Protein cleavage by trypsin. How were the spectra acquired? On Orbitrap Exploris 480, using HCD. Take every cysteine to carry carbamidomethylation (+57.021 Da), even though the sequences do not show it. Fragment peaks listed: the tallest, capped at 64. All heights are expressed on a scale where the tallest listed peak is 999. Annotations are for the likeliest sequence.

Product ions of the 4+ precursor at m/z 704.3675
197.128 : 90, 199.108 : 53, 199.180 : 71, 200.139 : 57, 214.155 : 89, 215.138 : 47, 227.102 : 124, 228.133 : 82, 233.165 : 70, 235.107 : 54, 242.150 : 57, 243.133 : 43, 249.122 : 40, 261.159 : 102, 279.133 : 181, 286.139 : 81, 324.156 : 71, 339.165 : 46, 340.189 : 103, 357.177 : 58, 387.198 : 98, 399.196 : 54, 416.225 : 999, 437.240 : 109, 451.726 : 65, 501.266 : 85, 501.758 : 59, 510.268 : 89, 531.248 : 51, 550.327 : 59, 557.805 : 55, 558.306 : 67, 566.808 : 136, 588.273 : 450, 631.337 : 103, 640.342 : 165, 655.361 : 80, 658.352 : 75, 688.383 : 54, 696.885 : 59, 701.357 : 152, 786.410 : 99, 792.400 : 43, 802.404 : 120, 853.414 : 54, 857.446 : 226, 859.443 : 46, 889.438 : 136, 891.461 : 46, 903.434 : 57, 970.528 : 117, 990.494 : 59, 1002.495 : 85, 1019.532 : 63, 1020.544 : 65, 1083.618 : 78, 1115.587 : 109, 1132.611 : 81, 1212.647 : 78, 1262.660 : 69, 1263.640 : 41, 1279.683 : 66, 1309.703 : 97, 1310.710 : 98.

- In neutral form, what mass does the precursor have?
  2813.441 Da, calculated as (m/z − 1.00728) × 4.

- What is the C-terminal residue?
  R, arginine.

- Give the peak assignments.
  y4 416.225
y5 531.248
y6 588.273
y7 701.357
y8 802.404
y9 889.438
b2 242.150
b7 792.400
b9 1019.532
b9(2+) 510.268
b10 1132.611
b10(2+) 566.808
b11 1279.683
b11(2+) 640.342
b12(2+) 696.885
y4-NH3 399.196
b8-NH3 903.434
b8-H2O(2+) 451.726
b9-NH3 1002.495
b9-H2O(2+) 501.266
b9-NH3(2+) 501.758
b10-NH3 1115.587
b10-H2O(2+) 557.805
b11-NH3 1262.660
b11-H2O(2+) 631.337
a2 214.155
int. TI-H2O 197.128
int. QV-CO 200.139
int. TI 215.138
int. QV 228.133
int. IF-CO 233.165
int. FT 249.122
int. IF 261.159
int. DLG 286.139
int. LQD 357.177
b10-H2O(2+) isotope 558.306
b9 isotope 1020.544

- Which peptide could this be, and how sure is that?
  QLQDLGHQVIFLIGDFTSTIGDPSGR
Confidence in the match: high

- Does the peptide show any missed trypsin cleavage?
  It has none.

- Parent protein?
  Tyrosine--tRNA ligase (tyrS, Q1LRC3), residues 78 to 103.